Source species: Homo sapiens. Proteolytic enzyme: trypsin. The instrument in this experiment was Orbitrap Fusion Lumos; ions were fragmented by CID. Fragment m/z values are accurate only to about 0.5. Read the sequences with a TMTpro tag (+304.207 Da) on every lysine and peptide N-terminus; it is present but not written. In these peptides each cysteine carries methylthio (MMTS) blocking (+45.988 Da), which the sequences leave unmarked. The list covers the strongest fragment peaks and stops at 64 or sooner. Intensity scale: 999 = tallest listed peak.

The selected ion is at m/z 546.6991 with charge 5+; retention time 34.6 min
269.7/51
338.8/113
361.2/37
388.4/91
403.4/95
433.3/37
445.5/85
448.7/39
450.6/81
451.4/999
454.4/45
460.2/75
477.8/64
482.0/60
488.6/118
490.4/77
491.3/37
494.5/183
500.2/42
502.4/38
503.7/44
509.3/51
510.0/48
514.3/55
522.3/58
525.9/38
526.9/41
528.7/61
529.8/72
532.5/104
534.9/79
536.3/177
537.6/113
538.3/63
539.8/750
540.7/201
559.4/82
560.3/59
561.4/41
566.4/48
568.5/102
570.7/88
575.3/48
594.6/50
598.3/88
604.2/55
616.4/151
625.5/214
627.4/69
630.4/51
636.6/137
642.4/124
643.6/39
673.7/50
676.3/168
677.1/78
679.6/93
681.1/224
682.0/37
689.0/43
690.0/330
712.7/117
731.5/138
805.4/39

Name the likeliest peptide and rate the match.
- GAGGEENKENERPSAGSK, probability 99%

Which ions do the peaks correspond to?
y1	451.4
b3	490.4
y2	538.3
y8²⁺	568.5
y9²⁺	625.5
b5	676.3
y10²⁺	690.0
b6	805.4

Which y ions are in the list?
y1, y2, y8, y9 and y10.

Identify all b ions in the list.
b3, b5 and b6.